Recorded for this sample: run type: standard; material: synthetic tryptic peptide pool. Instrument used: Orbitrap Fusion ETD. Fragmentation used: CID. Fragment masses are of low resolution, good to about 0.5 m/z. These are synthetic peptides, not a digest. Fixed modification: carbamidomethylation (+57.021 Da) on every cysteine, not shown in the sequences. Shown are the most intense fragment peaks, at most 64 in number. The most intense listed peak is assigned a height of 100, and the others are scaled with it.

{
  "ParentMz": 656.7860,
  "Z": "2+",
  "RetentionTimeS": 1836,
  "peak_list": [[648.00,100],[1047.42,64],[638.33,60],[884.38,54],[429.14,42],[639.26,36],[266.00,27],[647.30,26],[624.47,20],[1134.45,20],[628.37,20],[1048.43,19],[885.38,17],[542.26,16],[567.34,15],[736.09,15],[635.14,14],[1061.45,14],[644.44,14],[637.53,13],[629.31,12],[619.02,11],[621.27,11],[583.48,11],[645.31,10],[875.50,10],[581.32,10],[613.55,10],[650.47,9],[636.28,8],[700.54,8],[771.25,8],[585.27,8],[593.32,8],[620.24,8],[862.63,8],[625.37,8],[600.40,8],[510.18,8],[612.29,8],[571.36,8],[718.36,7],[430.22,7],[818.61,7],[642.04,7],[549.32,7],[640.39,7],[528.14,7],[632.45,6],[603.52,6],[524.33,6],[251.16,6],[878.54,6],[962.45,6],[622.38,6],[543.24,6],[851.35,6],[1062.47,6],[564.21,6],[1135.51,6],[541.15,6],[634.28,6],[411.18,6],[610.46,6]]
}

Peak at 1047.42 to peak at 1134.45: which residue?
Gap 87.03: serine (S), residue mass 87.03.

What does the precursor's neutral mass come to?
Taking the proton mass 1.00728 off the m/z and then multiplying by 2 gives 1311.557 Da.

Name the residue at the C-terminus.
Cysteine [C].

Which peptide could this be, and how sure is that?
HYQINDIYSC 99%

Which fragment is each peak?
266.00 (y2), 429.14 (y3 or b3), 542.26 (b4 or y4), 638.33 (b5-H2O), 648.00 (precursor-H2O(2+)), 771.25 (y6), 884.38 (y7), 885.38 (y7 iso1), 1047.42 (b8), 1048.43 (b8 iso1), 1134.45 (b9), 1135.51 (b9 iso1)

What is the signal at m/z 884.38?
The peak at m/z 884.38 comes from y7, that is, the last 7 residues (INDIYSC), charge 1+.

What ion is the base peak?
The m/z 648.00 peak is precursor-H2O(2+), meaning the whole peptide after loss of water.